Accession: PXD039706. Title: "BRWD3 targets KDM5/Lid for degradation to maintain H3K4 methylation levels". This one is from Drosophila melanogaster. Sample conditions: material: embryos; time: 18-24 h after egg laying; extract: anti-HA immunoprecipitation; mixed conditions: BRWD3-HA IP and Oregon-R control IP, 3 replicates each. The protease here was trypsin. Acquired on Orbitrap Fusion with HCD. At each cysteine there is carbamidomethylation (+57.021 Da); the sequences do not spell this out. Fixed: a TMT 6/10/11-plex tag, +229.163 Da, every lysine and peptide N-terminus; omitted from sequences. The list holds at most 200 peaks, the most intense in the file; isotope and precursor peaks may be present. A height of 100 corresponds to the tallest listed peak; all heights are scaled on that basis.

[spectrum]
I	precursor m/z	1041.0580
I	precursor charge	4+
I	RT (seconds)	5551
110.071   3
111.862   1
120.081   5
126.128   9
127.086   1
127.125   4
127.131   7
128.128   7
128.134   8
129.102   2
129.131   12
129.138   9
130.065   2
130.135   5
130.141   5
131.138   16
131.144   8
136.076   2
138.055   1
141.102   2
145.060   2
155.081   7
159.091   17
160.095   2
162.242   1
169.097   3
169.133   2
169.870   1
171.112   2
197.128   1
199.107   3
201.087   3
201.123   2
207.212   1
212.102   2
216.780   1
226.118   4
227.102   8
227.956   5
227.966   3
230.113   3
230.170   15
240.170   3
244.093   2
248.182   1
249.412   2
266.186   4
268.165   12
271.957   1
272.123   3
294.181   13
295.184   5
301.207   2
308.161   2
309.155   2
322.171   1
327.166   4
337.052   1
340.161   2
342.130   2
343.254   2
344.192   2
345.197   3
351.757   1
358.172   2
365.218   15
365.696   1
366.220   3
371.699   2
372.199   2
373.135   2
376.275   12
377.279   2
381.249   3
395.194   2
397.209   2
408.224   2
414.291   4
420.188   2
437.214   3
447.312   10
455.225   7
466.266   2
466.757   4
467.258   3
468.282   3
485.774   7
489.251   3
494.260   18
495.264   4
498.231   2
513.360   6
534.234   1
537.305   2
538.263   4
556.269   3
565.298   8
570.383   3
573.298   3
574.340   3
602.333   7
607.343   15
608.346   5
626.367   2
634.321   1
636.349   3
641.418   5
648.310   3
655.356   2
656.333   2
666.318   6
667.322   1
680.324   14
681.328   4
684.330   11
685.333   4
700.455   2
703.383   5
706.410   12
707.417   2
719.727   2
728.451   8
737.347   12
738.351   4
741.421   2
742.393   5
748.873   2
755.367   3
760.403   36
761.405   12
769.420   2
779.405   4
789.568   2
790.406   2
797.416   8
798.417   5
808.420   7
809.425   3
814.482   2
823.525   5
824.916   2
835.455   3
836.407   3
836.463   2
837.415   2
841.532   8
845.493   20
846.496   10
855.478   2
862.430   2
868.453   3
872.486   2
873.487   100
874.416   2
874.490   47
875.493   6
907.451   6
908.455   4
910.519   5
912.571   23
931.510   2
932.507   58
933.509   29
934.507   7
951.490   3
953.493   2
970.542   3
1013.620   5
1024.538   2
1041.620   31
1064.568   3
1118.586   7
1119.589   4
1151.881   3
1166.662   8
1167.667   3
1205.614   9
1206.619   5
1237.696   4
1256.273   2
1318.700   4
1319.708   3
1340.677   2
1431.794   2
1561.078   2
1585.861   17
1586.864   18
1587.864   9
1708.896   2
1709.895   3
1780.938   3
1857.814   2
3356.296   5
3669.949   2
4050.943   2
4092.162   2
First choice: DSGLTGLPPVAEADGVAPAGTQTQIPGLLSWPEVCAK - 0.99
PTMs: only the fixed ones | Calculated mass: 4160.1869 Da | Intensity explained: 68% | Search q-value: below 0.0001 | Protein match: Chitinase-like protein Idgf4 (Idgf4, Q9W303) | Species: Drosophila melanogaster
Peak labels: y1+ +K at 376.275; y2+ +A at 447.312; y3+ +C at 607.343; y4+ +V at 706.410; y5+ +E at 835.455; y6+ +P at 932.507; y6++ at 466.757; y7+ +W at 1118.586; y8+ +S at 1205.614; y9+ +L at 1318.700; y10+ +L at 1431.794; y12+ +PG at 1585.861; b1+ +D at 345.197; b3+ +SG at 489.251; b4+ +L at 602.333; b5+ +T at 703.383; b6+ +G at 760.403; b7+ +L at 873.487; b8+ +P at 970.542; b10+ +PV at 1166.662; b11+ +A at 1237.696; b16+ at 1708.896; b6-H2O+ at 742.393; b7-H2O+ at 855.478; a4+ at 574.340; a7+ at 845.493; int PG-CO at 127.086; int AP-CO at 141.102; int SG at 145.060; int PG at 155.081; int AP at 169.097; int PV-CO at 169.133; int GL at 171.112; int PV at 197.128; int PE-CO at 199.107; int AE at 201.087; int LS at 201.123; int TQ-H2O at 212.102; int PAG at 226.118; int PE at 227.102; int TQ at 230.113; int ADG at 244.093; int GLP at 268.165; int AEA at 272.123; int PPV at 294.181; int PAGT at 327.166; int QTQ-H2O at 340.161; int QTQ at 358.172; int GLPP at 365.218; int EADG at 373.135; int IPGL at 381.249; int PVAE at 397.209; int PAGTQ at 455.225; int PGLLS at 468.282; int PPVAE at 494.260; int PAGTQT at 556.269; int PPVAEA at 565.298; Imm-W at 159.091; intact tag at 230.170; reporter ion at 126.128; reporter ion at 127.125; reporter ion at 127.131; reporter ion at 128.128; reporter ion at 128.134; reporter ion at 129.131; reporter ion at 129.138; reporter ion at 130.135; reporter ion at 130.141; reporter ion at 131.138; reporter ion at 131.144; Imm-W 13C at 160.095; int PPV 13C at 295.184; int GLPP 13C at 366.220; y1+ 13C at 377.279; y6++ 13C at 467.258; int PPVAE 13C at 495.264; y3+ 13C at 608.346; y4+ 13C at 707.417; b6+ 13C at 761.405; y5+ 13C at 836.463; a7+ 13C at 846.496; b7+ 13C at 874.490; b7+ 13C2 at 875.493; y6+ 13C at 933.509; y6+ 13C2 at 934.507; y7+ 13C at 1119.589; b10+ 13C at 1167.667; y8+ 13C at 1206.619; y9+ 13C at 1319.708; y12+ 13C at 1586.864; y12+ 13C2 at 1587.864; b16+ 13C at 1709.895